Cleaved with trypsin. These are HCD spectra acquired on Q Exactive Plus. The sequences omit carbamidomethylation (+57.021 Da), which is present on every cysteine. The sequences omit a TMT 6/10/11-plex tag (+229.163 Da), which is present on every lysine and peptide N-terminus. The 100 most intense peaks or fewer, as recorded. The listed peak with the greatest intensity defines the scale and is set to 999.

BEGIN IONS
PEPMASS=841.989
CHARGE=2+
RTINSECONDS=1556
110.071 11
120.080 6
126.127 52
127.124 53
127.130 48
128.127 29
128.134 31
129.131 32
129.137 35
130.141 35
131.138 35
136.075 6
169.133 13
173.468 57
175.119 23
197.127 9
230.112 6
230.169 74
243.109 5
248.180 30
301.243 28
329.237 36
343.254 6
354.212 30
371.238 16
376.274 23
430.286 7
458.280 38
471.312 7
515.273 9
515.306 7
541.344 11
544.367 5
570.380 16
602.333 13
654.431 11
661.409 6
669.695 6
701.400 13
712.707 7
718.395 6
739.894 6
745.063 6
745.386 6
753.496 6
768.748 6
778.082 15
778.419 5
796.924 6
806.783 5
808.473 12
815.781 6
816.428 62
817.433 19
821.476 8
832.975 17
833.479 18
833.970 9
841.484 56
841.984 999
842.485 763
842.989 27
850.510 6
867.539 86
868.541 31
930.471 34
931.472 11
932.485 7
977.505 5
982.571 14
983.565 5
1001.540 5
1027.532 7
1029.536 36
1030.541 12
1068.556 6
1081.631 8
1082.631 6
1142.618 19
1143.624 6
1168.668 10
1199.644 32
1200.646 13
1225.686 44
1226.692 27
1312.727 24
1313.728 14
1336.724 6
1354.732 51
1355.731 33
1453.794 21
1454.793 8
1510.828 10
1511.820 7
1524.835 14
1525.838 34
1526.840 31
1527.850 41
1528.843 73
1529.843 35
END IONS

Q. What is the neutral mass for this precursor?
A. That works out to 1681.963 Da: (m/z − 1.00728) × 2.

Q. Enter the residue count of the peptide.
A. Residues: 14.

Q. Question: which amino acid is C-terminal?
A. R (arginine).

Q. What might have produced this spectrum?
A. VEGSVDNVIGLPVR, 90%

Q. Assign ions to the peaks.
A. 126.127 (reporter ion), 127.124 (reporter ion), 127.130 (reporter ion), 128.127 (reporter ion), 128.134 (reporter ion), 129.131 (reporter ion), 129.137 (reporter ion), 130.141 (reporter ion), 131.138 (reporter ion), 169.133 (internal PV-CO), 175.119 (y1), 197.127 (internal PV), 230.169 (cleaved tag), 301.243 (a1), 329.237 (b1), 354.212 (y3-NH3), 371.238 (y3), 430.286 (a2), 458.280 (b2), 515.306 (b3), 541.344 (y5), 602.333 (b4), 654.431 (y6), 701.400 (b5), 753.496 (y7), 816.428 (b6), 817.433 (b6 M+1), 832.975 (precursor-H2O²⁺), 833.479 (precursor-H2O²⁺ M+1), 841.984 (precursor²⁺), 842.485 (precursor²⁺ M+1), 842.989 (precursor²⁺ M+2), 850.510 (y8-NH3), 867.539 (y8), 868.541 (y8 M+1), 930.471 (b7), 931.472 (b7 M+1), 982.571 (y9), 983.565 (y9 M+1), 1001.540 (a8), 1029.536 (b8), 1030.541 (b8 M+1), 1081.631 (y10), 1082.631 (y10 M+1), 1142.618 (b9), 1143.624 (b9 M+1), 1168.668 (y11), 1199.644 (b10), 1200.646 (b10 M+1), 1225.686 (y12), 1226.692 (y12 M+1), 1312.727 (b11), 1313.728 (b11 M+1), 1336.724 (y13-H2O), 1354.732 (y13), 1355.731 (y13 M+1)

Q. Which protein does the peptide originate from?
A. threonine--tRNA ligase (CTHT_0060580, G0SF27, Chaetomium thermophilum), residues 762 to 775.